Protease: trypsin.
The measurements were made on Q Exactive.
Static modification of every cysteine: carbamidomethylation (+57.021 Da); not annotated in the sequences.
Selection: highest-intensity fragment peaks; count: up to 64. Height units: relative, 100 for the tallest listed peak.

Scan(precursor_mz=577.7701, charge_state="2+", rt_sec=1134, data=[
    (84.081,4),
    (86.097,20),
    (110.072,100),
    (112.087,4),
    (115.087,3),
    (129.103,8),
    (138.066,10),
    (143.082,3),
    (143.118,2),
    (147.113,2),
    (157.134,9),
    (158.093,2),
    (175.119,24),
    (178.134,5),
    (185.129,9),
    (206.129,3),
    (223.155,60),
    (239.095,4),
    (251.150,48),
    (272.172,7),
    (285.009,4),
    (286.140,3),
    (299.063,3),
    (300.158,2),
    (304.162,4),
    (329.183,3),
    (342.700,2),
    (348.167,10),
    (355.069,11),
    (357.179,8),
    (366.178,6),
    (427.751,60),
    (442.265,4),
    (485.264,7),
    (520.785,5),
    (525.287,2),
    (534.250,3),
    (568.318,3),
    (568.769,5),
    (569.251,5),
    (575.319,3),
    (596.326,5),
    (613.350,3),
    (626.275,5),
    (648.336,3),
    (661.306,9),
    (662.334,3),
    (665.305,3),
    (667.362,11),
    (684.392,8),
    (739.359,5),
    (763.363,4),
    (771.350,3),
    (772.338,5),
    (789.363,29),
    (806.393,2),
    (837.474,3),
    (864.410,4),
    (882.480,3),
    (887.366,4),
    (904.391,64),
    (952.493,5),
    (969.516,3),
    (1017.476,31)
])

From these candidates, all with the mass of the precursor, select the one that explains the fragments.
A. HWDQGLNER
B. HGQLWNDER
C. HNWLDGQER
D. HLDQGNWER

D, which is HLDQGNWER.

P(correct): 99%
Fragment annotation:
175.119 → y(1)
304.162 → y(2)
661.306 → y(5)
789.363 → y(6)
904.391 → y(7)
1017.476 → y(8)
251.150 → b(2)
366.178 → b(3)
665.305 → b(6)
158.093 → y(1)-NH3
771.350 → y(6)-H2O
772.338 → y(6)-NH3
887.366 → y(7)-NH3
348.167 → b(3)-H2O
223.155 → a(2)
568.769 → p-H2O^2
357.179 → int LDQ
86.097 → immonium L/I
110.072 → immonium H
112.087 → immonium R-NH3